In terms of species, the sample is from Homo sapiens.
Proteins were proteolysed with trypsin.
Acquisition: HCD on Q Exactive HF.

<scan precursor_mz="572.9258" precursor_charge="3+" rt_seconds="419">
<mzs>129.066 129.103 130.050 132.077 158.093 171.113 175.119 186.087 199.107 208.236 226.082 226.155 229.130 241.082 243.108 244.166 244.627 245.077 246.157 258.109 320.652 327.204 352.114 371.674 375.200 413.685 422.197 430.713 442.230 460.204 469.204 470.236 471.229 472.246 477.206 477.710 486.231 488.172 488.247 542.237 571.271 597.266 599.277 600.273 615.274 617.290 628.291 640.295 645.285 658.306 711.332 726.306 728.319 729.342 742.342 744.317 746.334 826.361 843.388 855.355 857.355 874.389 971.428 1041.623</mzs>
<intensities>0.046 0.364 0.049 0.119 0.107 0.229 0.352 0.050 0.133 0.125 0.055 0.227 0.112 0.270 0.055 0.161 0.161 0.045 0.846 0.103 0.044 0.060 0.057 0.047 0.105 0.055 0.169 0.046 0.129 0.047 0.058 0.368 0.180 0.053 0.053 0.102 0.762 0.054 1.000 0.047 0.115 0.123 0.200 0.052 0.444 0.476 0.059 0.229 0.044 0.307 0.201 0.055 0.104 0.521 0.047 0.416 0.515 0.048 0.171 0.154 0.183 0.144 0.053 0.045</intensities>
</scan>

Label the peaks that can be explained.
175.119 = y1 +R; 246.157 = y2 +A; 375.200 = y3 +E; 488.247 = y4 +P[Oxidation]; 244.627 = y4^2; 617.290 = y5 +E; 746.334 = y6 +E; 874.389 = y7 +Q; 199.107 = b2 +TP; 327.204 = b3 +K; 442.230 = b4 +D; 571.271 = b5 +E; 658.306 = b6 +S; 729.342 = b7 +A; 843.388 = b8 +N; 422.197 = b8^2; 486.231 = b9^2 +Q; 615.274 = b11^2 +EE; 158.093 = y1-NH3; 229.130 = y2-NH3; 470.236 = y4-H2O; 599.277 = y5-H2O; 728.319 = y6-H2O; 857.355 = y7-NH3; 640.295 = b6-H2O; 320.652 = b6-H2O^2; 711.332 = b7-H2O; 826.361 = b8-NH3; 413.685 = b8-NH3^2; 477.710 = b9-NH3^2; 542.237 = b10-NH3^2; 171.113 = a2; 186.087 = int AN; 226.155 = int PK; 243.108 = int NQ; 245.077 = int DE; 258.109 = int QE; 460.204 = int KDES; 628.291 = int PKDESA

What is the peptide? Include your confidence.
TPKDESANQEEP[Oxidation]EAR
ID confidence: highly likely, 90%